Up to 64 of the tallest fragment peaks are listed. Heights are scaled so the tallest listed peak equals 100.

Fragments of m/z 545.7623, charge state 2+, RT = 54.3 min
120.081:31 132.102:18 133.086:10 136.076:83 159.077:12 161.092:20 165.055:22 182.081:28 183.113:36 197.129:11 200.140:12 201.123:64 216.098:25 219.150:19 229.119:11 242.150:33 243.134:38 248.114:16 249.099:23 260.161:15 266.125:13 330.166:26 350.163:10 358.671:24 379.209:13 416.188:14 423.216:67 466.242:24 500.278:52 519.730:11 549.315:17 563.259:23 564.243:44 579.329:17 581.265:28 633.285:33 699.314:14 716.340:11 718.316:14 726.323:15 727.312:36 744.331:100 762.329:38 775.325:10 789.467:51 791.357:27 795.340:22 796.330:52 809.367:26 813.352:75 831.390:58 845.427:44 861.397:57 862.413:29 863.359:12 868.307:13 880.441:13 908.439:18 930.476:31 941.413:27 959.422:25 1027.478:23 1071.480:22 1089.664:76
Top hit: QHLSDYSQL
Match confidence: 99%
Modified residues: none; Formula: C47H71N13O17; Theoretical neutral mass: 1089.5091 Da; Error: +0.9 ppm; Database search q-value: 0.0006; Species: Homo sapiens; Observed mass: 1089.510 Da; Residues whose order the peaks leave open: Q1-H2
Fragment matches: 744.331 (b6), 136.076 (imm(Y)), 813.352 (b7-H2O), 564.243 (b5-NH3), 243.134 (y2-NH3), 727.312 (b6-NH3), 242.150 (y2-H2O), 581.265 (b5), 941.413 (b8-H2O), 330.166 (y3-NH3), 959.422 (b8), 466.242 (b4), 563.259 (b5-H2O), 249.099 (b2-NH3), 132.102 (y1), 248.114 (b2-H2O), 726.323 (b6-H2O), 260.161 (y2), 416.188 (b7++), 266.125 (b2), 379.209 (b3), 716.340 (a6)

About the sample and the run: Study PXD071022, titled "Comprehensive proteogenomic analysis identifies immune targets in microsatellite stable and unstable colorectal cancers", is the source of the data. Biological source: Homo sapiens. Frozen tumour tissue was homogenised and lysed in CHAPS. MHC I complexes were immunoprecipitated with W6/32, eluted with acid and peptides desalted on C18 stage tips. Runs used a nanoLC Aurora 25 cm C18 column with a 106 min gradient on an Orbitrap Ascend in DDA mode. Sample details: material: primary tumor tissue (colon); clinical group: colorectal adenocarcinoma; extract: HLA class I peptides (W6/32 immunoprecipitation). The workflow contained no protease digestion step. Note that the instrument was Orbitrap Ascend.